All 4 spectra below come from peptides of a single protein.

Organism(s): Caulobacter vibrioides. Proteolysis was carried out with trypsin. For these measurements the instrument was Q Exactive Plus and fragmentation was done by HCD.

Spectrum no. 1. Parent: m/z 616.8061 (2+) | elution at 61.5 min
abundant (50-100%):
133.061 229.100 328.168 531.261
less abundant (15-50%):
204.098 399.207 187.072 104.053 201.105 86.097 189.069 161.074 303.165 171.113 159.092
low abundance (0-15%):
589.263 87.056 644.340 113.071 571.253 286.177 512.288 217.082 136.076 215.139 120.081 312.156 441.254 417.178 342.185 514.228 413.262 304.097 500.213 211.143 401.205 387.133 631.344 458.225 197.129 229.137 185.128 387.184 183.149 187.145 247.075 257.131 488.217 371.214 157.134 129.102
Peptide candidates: {"GMDTLALPMVAN": "99%"}
Fragment annotation: 86.097 (Imm-L/I); 87.056 (Imm-N); 104.053 (Imm-M); 133.061 (y1); 157.134 (int. LA-CO); 161.074 (a2); 171.113 (int. VA); 183.149 (int. LP-CO); 185.128 (int. LA); 187.072 (y2-NH3); 187.145 (int. TL-CO); 189.069 (b2); 197.129 (int. TL-H2O); 201.105 (int. PM-CO); 204.098 (y2); 211.143 (int. LP); 215.139 (int. TL); 217.082 (int. DT); 229.100 (int. PM); 247.075 (int. MD); 286.177 (int. TLA); 303.165 (y3); 304.097 (b3); 328.168 (int. PMV); 342.185 (int. LPM); 387.133 (b4-H2O); 399.207 (int. PMVA); 401.205 (int. DTLA); 417.178 (y4-NH3); 441.254 (int. LPMV); 500.213 (b5-H2O); 514.228 (y5-NH3); 531.261 (y5); 571.253 (b6-H2O); 589.263 (b6); 644.340 (y6)

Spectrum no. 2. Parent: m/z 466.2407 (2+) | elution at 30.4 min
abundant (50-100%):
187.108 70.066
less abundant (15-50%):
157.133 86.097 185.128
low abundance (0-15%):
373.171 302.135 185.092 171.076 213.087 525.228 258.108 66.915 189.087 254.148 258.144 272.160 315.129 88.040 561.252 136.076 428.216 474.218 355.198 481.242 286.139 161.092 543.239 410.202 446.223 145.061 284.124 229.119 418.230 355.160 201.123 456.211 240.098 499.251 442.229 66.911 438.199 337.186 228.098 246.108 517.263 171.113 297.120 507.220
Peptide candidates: {"ALSTSGLDPA": "99%"}
Fragment annotation: 70.066 (Imm-P); 86.097 (Imm-L/I); 88.040 (Imm-D); 145.061 (int. SG); 157.133 (a2); 161.092 (int. ST-CO); 171.076 (int. ST-H2O); 171.113 (int. GL); 185.092 (int. DP-CO); 185.128 (b2); 187.108 (y2); 189.087 (int. ST); 201.123 (int. LS); 213.087 (int. DP); 228.098 (int. TSG-H2O); 229.119 (int. LD); 246.108 (int. TSG); 254.148 (b3-H2O); 258.144 (int. SGL); 272.160 (b3); 284.124 (y3-H2O); 286.139 (int. GLD); 302.135 (y3); 355.198 (b4-H2O); 373.171 (int. SGLD); 442.229 (b5-H2O); 499.251 (b6-H2O); 517.263 (b6)

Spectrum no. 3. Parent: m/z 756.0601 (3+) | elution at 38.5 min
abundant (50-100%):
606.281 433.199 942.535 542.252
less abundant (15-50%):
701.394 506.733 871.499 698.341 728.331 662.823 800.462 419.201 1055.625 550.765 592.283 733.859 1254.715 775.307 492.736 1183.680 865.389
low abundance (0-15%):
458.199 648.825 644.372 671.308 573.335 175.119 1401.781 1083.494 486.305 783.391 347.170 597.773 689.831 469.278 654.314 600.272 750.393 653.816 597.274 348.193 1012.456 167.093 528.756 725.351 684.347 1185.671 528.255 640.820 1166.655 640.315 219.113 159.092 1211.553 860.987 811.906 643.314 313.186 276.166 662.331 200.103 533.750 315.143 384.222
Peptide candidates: {"RDADAAAGHFAQIAAVGASPITR": "99%"}
Fragment annotation: 175.119 (y1); 200.103 (int. AQ); 219.113 (int. FA); 276.166 (y2); 313.186 (int. AQI); 347.170 (int. FAQ); 384.222 (int. AQIA); 433.199 (b9(2+)); 458.199 (b4); 469.278 (y4-NH3); 486.305 (y4); 506.733 (b10(2+)); 542.252 (b11(2+)); 573.335 (y5); 597.274 (b12-H2O(2+)); 597.773 (b12-NH3(2+)); 600.272 (b6); 606.281 (b12(2+)); 643.314 (a7); 644.372 (y6); 653.816 (b13-H2O(2+)); 654.314 (b13-NH3(2+)); 662.823 (b13(2+)); 671.308 (b7); 689.831 (b14-NH3(2+)); 698.341 (b14(2+)); 701.394 (y7); 725.351 (b15-NH3(2+)); 728.331 (b8); 733.859 (b15(2+)); 783.391 (b16(2+)); 800.462 (y8); 811.906 (b17(2+)); 865.389 (b9); 871.499 (y9); 942.535 (y10); 1012.456 (b10); 1055.625 (y11); 1083.494 (b11); 1166.655 (y12-NH3); 1183.680 (y12); 1211.553 (b12); 1254.715 (y13); 1401.781 (y14)

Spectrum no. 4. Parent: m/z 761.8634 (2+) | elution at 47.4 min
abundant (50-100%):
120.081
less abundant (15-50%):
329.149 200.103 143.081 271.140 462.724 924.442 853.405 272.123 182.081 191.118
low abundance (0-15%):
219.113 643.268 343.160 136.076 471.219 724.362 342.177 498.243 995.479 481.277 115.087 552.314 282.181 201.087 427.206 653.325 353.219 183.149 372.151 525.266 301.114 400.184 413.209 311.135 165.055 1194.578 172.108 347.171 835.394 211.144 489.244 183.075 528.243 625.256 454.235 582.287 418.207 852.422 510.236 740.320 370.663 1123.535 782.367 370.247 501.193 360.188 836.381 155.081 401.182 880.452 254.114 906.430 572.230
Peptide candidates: {"AAEAQGDPIAAQAFY": "99%"}
Fragment annotation: 115.087 (a2); 120.081 (Imm-F); 136.076 (Imm-Y); 143.081 (b2); 172.108 (int. AQ-CO); 182.081 (y1); 183.075 (int. AE-H2O); 183.149 (int. PI-CO); 191.118 (int. AF-CO); 200.103 (int. AQ); 201.087 (int. AE); 211.144 (int. PI); 219.113 (int. AF); 254.114 (b3-H2O); 271.140 (int. AAQ); 272.123 (b3); 282.181 (int. PIA); 301.114 (int. QGD); 329.149 (y2); 342.177 (int. AAQA); 343.160 (b4); 347.171 (int. QAF); 353.219 (int. PIAA); 372.151 (int. AQGD); 400.184 (y3); 418.207 (int. AQAF); 471.219 (b5); 481.277 (int. PIAAQ); 510.236 (b6-H2O); 528.243 (b6); 552.314 (int. PIAAQA); 625.256 (b7-H2O); 643.268 (b7); 740.320 (b8); 835.394 (b9-H2O); 836.381 (b9-NH3); 853.405 (b9); 880.452 (y8); 906.430 (b10-H2O); 924.442 (b10); 995.479 (b11); 1123.535 (b12); 1194.578 (b13)

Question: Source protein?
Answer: Soluble lytic murein transglycosylase SdpA (sdpA, A0A0H3C7P1).

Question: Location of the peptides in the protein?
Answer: ALSTSGLDPA (130-139), GMDTLALPMVAN (279-290), RDADAAAGHFAQIAAVGASPITR (354-376), AAEAQGDPIAAQAFY (386-400).

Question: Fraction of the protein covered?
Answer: Covered: 60 of 699 residues = 9%.